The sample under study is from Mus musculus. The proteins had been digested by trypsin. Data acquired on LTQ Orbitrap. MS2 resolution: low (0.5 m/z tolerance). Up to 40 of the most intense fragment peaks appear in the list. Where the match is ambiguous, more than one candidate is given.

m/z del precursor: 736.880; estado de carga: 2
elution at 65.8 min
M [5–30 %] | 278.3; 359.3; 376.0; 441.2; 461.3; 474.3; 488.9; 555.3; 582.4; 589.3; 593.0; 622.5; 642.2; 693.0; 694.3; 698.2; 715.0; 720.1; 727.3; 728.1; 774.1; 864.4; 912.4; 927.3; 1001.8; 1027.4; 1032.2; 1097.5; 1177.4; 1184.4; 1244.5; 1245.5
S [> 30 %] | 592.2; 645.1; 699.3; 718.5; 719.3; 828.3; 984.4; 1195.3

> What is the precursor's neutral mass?
1471.745 Da, where the mass equals 2 times (m/z − 1.00728).

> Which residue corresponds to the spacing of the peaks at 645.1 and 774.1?
Peak-to-peak difference 129.0; matches glutamate (E), residue mass 129.0.

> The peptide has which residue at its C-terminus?
The residue is arginine (R).

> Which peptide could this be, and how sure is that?
LDFIGVEGSNYPR(+6.02)
Estimated confidence: high, 99%
Other possibilities: none

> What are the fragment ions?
{"b3": 376.0, "y3": 441.2, "a4": 461.3, "b4": 488.9, "y4": 555.3, "y5": 642.2, "b6": 645.1, "y6": 699.3, "b7": 774.1, "y7": 828.3, "y8": 927.3, "y9": 984.4, "b10": 1032.2, "y10": 1097.5, "b11-18": 1177.4, "b11": 1195.3, "y11": 1244.5, "y11 M+1": 1245.5}